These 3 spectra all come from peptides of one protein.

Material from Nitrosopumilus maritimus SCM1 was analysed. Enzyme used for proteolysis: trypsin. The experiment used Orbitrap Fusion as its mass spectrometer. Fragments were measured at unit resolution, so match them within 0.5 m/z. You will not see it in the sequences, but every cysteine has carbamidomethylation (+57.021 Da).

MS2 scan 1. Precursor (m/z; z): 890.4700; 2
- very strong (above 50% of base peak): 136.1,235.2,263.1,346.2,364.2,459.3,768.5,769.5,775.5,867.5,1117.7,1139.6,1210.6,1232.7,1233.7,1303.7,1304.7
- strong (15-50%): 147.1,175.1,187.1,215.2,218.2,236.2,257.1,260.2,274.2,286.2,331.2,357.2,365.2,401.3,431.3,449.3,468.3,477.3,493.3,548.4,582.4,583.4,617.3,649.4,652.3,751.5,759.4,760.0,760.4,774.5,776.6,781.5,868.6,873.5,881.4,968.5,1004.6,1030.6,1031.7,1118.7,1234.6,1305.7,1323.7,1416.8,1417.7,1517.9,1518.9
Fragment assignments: 235.2 = a2, 1232.7 = y11, 1303.7 = y12, 768.5 = y7, 263.1 = b2, 346.2 = b3-H2O, 364.2 = b3, 1117.7 = y10, 459.3 = b4-H2O, 867.5 = y8, 1517.9 = y14, 1118.7 = y10 M+1, 868.6 = y8 M+1, 1518.9 = y14 M+1, 759.4 = y14²⁺, 582.4 = y5, 331.2 = y3, 1030.6 = y9, 468.3 = y4, 147.1 = y1, 881.4 = parent-H2O²⁺, 365.2 = b3 M+1, 449.3 = a4, 751.5 = y7-NH3, 260.2 = y2, 477.3 = b4, 1416.8 = y13, 548.4 = b5
Putative peptide: YVTLADSYVSVNHALK
Confidence: 99%

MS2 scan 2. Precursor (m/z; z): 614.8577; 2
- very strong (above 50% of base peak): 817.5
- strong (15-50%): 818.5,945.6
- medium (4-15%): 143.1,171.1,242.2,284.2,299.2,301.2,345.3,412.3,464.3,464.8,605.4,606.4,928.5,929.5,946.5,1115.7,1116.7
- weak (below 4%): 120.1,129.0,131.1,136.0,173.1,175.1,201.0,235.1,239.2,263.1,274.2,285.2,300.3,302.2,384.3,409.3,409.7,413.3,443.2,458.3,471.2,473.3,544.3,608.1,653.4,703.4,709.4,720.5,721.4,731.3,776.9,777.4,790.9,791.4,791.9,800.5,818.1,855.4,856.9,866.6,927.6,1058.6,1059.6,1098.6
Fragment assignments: 817.5 = y7, 945.6 = y8, 464.3 = y8-H2O²⁺, 605.4 = y5, 284.2 = b3, 946.5 = y8 M+1, 171.1 = b2, 928.5 = y8-NH3, 1115.7 = y10, 412.3 = b4, 929.5 = y8-NH3 M+1, 345.3 = y3, 143.1 = a2, 1116.7 = y10 M+1, 175.1 = y1, 458.3 = y4, 720.5 = y6, 409.3 = y7²⁺, 384.3 = a4, 413.3 = b4 M+1, 274.2 = y2, 721.4 = y6 M+1
Putative peptide: IGIQPDFLAVR
Confidence: 99%

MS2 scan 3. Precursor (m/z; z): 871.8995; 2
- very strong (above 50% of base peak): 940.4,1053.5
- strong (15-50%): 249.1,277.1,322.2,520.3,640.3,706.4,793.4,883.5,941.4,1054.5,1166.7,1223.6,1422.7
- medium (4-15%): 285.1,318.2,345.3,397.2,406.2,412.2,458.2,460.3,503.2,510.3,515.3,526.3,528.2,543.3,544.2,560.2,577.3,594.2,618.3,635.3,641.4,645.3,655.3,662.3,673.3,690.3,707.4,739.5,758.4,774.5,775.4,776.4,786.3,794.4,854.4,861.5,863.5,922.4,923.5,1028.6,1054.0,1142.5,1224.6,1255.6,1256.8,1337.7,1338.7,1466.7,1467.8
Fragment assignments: 940.4 = y9, 1053.5 = y10, 793.4 = y8, 277.1 = b2, 941.4 = y9 M+1, 249.1 = a2, 1223.6 = y12 or b11, 706.4 = y7, 1166.7 = y11, 520.3 = y5 or b4, 794.4 = y8 M+1, 318.2 = y3, 635.3 = y6, 1466.7 = y14, 786.3 = b7-NH3, 560.2 = b5-NH3, 923.5 = y9-NH3, 406.2 = b3, 397.2 = y8²⁺, 673.3 = b6-NH3, 1337.7 = y13, 577.3 = b5, 922.4 = y9-H2O, 1467.8 = y14 M+1, 618.3 = y6-NH3, 662.3 = a6, 707.4 = y7 M+1, 690.3 = b6
Putative peptide: FEENGLIFSADSDNGK
Confidence: 99%

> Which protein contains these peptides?
CTP synthase (pyrG, A9A2A4).

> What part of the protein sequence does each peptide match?
IGIQPDFLAVR (203-213), YVTLADSYVSVNHALK (304-319), FEENGLIFSADSDNGK (475-490).

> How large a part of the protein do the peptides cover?
43 of its 533 residues (8%).